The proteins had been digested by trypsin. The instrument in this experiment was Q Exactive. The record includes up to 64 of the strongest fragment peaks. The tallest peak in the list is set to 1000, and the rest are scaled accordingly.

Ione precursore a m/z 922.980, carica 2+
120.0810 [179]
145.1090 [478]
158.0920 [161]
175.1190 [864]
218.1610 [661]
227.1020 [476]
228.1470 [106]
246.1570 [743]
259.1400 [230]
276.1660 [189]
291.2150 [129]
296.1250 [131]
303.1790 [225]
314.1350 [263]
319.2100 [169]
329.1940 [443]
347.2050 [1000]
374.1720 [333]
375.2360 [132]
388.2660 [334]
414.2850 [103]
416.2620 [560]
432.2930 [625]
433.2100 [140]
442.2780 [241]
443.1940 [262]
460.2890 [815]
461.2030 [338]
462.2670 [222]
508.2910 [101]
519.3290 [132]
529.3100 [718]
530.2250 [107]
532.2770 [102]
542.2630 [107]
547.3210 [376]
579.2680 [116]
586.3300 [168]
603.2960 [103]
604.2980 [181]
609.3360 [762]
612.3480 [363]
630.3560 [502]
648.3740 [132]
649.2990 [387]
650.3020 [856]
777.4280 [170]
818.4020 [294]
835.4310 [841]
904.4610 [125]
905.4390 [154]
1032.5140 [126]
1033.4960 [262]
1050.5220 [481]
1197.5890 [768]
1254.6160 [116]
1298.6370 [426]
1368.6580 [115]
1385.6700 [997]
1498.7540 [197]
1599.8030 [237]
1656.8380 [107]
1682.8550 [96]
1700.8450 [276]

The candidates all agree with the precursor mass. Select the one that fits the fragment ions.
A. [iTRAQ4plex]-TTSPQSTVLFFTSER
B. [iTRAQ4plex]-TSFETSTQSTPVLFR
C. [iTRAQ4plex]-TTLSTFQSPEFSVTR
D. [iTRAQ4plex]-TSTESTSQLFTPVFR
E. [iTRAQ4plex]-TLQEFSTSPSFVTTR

[iTRAQ4plex]-TTLSTFQSPEFSVTR, listed as C. Count of matched b and y ions: 5 for A, 3 for B, 17 for C, 4 for D and 4 for E.

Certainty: 0.99
Marked peaks: 175.1190 -> y1 | 276.1660 -> y2 | 375.2360 -> y3 | 462.2670 -> y4 | 609.3360 -> y5 | 835.4310 -> y7 | 1050.5220 -> y9 | 1197.5890 -> y10 | 1298.6370 -> y11 | 1385.6700 -> y12 | 1498.7540 -> y13 | 1599.8030 -> y14 | 246.1570 -> b1 | 347.2050 -> b2 | 460.2890 -> b3 | 547.3210 -> b4 | 648.3740 -> b5 | 158.0920 -> y1-NH3 | 259.1400 -> y2-NH3 | 818.4020 -> y7-NH3 | 904.4610 -> y8-H2O | 905.4390 -> y8-NH3 | 1032.5140 -> y9-H2O | 1033.4960 -> y9-NH3 | 329.1940 -> b2-H2O | 442.2780 -> b3-H2O | 529.3100 -> b4-H2O | 630.3560 -> b5-H2O | 777.4280 -> b6-H2O | 218.1610 -> a1 | 319.2100 -> a2 | 432.2930 -> a3 | 519.3290 -> a4 | 227.1020 -> int. PE | 296.1250 -> int. SPE-H2O | 314.1350 -> int. SPE | 374.1720 -> int. PEF | 461.2030 -> int. SPEF | 120.0810 -> imm(F) | 145.1090 -> tag ion